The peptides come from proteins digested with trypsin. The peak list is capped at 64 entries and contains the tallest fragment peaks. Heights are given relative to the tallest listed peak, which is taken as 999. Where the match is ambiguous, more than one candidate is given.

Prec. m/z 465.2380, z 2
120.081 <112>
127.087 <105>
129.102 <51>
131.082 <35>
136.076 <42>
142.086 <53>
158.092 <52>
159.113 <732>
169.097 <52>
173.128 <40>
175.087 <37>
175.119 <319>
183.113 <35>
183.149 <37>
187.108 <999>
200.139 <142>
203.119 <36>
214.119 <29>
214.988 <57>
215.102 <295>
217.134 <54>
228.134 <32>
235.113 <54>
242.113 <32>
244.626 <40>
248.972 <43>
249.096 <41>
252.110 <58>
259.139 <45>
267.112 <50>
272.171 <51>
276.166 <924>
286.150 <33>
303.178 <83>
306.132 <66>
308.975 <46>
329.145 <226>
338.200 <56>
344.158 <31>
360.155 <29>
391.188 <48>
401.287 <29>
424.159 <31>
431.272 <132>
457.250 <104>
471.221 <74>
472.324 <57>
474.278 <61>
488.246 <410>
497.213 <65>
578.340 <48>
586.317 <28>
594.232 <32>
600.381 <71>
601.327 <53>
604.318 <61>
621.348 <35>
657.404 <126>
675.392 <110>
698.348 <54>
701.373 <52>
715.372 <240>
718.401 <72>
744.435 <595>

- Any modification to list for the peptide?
  No, there is none to report.

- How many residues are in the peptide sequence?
  8 residues in total.

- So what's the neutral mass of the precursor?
  Subtract 1.00728 from the m/z and multiply the result by 2: 928.461 Da.

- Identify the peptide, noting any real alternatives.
  1) DVNIPDTR | secure

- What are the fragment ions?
  y1-NH3 (158.092); y1 (175.119); a2 (187.108); int(NI-CO) (200.139); int(VN) (214.119); b2 (215.102); int(NI) (228.134); y4²⁺ (244.626); y2-NH3 (259.139); y2 (276.166); b3 (329.145); y4-NH3 (471.221); y4 (488.246); y5 (601.327); y6-NH3 (698.348); y6 (715.372)

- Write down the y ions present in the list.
  y1, y2, y4, y5 and y6.

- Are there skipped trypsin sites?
  No missed cleavages.

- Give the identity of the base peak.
  It is a2 at m/z 187.108: the first 2 residues (DV), charge 1+, minus CO.